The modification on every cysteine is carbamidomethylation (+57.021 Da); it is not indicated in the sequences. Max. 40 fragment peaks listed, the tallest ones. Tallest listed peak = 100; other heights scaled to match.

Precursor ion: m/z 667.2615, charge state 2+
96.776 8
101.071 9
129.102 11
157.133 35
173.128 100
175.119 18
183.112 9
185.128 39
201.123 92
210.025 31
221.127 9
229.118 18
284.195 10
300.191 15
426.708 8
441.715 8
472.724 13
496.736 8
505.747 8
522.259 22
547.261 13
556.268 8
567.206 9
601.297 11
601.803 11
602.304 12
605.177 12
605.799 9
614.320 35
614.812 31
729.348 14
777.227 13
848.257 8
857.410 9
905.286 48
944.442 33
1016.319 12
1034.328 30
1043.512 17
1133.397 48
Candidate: TVVEGAGDHCCE (firm)
Formula: C51H80N16O22S2 | Explained intensity: 53% | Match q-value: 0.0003 | Observed mass: 1332.508 Da | Order not fixed by the main ion series: T1-V2, H9-E12
Assignments:
| m/z | ion |
|---|---|
| 173.128 | a2 |
| 183.112 | b2-H2O |
| 201.123 | b2 |
| 229.118 | internal VE |
| 300.191 | b3 |
| 567.206 | y10++ |
| 605.177 | y4 |
| 614.320 | b7 |
| 777.227 | y6 |
| 848.257 | y7 |
| 905.286 | y8 |
| 1016.319 | y9-H2O |
| 1034.328 | y9 |
| 1133.397 | y10 |

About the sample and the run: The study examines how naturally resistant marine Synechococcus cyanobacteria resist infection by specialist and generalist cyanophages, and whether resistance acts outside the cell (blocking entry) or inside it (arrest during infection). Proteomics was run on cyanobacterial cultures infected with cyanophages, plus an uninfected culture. Recorded for this sample: organism: Synechococcus; treatment: cyanophage infection. Protein cleavage by trypsin. Acquired on Q Exactive with HCD.